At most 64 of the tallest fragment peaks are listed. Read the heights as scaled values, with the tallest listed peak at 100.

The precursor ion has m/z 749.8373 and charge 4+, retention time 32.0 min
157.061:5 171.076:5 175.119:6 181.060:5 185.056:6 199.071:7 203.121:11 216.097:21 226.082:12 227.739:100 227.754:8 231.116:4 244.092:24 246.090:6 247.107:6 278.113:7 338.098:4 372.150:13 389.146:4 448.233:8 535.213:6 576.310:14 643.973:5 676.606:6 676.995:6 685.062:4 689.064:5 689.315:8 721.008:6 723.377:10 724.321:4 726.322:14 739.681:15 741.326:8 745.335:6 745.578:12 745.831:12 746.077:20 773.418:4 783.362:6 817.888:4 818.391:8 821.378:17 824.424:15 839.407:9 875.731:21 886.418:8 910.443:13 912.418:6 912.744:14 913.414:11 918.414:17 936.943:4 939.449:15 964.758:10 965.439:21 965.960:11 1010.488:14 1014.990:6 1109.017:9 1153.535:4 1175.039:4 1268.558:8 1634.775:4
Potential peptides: {"NEQYNMGMVGTHGLETSHADTFGGSISR": 0.99}
Mods: none
Calculated monoisotopic mass: 2995.3189 Da
Mass error: +0.4 ppm
Explained intensity: 54%
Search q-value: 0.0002
Measured neutral mass: 2995.320 Da
Order not shown by the fragments: N1-E2, G7-M8, G13-H18, G23-S27
Labelled peaks:
175.119,y_1
203.121,internal-MV-CO
216.097,a_2
226.082,b_2-H2O
231.116,internal-MV
244.092,b_2
246.090,internal-NM
278.113,internal-YN
372.150,b_3
535.213,b_4
576.310,y_6
643.973,y_19+++
676.995,y_20+++
689.064,y_26++++
689.315,y_26++++ M+1
723.377,y_7
724.321,y_14-NH3++
739.681,y_22+++
745.335,parent-H2O++++
745.578,parent-NH3++++
745.831,parent-NH3++++ M+1
746.077,parent-NH3++++ M+2
783.362,y_23+++
817.888,y_16++
821.378,y_24+++
824.424,y_8
875.731,y_25+++
886.418,y_17++
918.414,y_26+++
936.943,y_18++
939.449,y_9
1010.488,y_10
1014.990,y_20++
1109.017,y_22++
1634.775,y_16

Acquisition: The proteins underwent trypsin digestion. The technique used to fragment the peptides was HCD.